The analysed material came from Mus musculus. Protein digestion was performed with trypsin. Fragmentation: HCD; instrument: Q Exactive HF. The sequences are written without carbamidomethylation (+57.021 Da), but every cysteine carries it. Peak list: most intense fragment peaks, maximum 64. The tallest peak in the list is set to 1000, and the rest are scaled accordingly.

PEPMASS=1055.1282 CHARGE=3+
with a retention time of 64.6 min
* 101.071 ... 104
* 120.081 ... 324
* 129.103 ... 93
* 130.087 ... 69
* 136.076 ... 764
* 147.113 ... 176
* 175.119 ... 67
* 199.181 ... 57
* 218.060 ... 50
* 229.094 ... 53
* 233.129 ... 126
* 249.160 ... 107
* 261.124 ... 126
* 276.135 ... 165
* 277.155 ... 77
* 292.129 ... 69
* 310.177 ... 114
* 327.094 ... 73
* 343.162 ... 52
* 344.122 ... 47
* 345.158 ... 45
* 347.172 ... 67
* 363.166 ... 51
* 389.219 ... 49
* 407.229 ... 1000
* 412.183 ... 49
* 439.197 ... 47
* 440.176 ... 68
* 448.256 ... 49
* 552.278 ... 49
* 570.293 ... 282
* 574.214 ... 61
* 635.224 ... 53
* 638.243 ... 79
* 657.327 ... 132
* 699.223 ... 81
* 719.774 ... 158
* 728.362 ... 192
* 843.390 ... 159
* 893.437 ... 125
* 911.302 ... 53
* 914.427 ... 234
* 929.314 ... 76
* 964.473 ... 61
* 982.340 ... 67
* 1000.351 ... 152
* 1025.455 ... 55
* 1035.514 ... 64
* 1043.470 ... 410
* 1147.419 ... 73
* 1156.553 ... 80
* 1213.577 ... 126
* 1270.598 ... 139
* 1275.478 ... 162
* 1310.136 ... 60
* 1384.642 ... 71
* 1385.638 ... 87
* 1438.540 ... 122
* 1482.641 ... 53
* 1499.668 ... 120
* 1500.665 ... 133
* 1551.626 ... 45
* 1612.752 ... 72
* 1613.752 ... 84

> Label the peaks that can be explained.
imm. Q (101.071), imm. F (120.081), y1-H2O (129.103), y1-NH3 (130.087), imm. Y (136.076), y1 (147.113), b2 (218.060), NGG internal (229.094), YP-CO internal (233.129), YI-CO internal (249.160), YP internal (261.124), FQ internal (276.135), YI internal (277.155), QY internal (292.129), y2 (310.177), IDN internal (343.162), DNGG internal (344.122), AFQ internal (347.172), y3-H2O (389.219), y3 (407.229), FQY internal (439.197), y4-H2O (552.278), y4 (570.293), b7-CH4SO (635.224), y5 (657.327), b7 (699.223), y6 (728.362), y7 (843.390), b9-H2O (911.302), y8 (914.427), b9 (929.314), b10-H2O (982.340), b10 (1000.351), y9-H2O (1025.455), y9 (1043.470), b11 (1147.419), y10 (1156.553), y11 (1213.577), y12 (1270.598), b12 (1275.478), y13 (1384.642), y13 M+1 (1385.638), b13 (1438.540), y14-NH3 (1482.641), y14 (1499.668), y14 M+1 (1500.665), b14 (1551.626), y15 (1612.752), y15 M+1 (1613.752)

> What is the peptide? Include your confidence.
GCGGGYM[Oxidation]TEAFQYIIDNGGIEADASYPYK (confident)

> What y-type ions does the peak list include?
y1, y2, y3, y4, y5, y6, y7, y8, y9, y10, y11, y12, y13, y14 and y15.